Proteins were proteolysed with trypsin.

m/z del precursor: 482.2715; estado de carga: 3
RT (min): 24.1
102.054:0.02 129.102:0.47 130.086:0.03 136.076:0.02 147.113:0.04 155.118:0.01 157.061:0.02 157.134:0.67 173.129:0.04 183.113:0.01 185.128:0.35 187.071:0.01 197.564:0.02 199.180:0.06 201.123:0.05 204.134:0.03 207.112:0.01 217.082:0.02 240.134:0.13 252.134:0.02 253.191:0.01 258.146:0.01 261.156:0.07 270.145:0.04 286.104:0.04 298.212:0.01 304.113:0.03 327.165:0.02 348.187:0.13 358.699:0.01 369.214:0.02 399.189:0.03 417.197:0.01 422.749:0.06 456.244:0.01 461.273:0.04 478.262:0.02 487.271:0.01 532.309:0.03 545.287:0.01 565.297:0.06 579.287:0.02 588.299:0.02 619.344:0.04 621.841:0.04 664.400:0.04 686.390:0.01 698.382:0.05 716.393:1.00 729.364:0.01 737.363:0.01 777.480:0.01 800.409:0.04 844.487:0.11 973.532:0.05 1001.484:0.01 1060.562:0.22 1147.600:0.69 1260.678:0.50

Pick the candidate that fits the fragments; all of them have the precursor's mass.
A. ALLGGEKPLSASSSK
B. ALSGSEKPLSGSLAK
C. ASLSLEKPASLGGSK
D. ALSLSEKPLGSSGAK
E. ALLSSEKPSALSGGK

(E)
Number of matched b and y ions: 5 for A, 3 for B, 10 for C, 11 for D and 18 for E.

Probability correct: 99%
Assignments: 102.054 E immonium, 129.102 y1-H2O, 130.086 y1-NH3, 147.113 y1, 157.134 a2, 173.129 internal LS-CO, 183.113 internal LS-H2O, 185.128 b2, 201.123 internal LS, 204.134 y2, 217.082 internal SE, 258.146 y6-NH3++, 261.156 y3, 286.104 internal SSE-H2O, 298.212 b3, 304.113 internal SSE, 348.187 y4, 358.699 y8++, 369.214 internal PSAL, 417.197 internal LSSE, 422.749 y9++, 456.244 internal PSALS, 461.273 y5, 478.262 y10-H2O++, 487.271 y10++, 532.309 y6, 565.297 y12-H2O++, 619.344 y7, 621.841 y13-H2O++, 698.382 y8-H2O, 716.393 y8, 844.487 y9, 973.532 y10, 1060.562 y11, 1147.600 y12, 1260.678 y13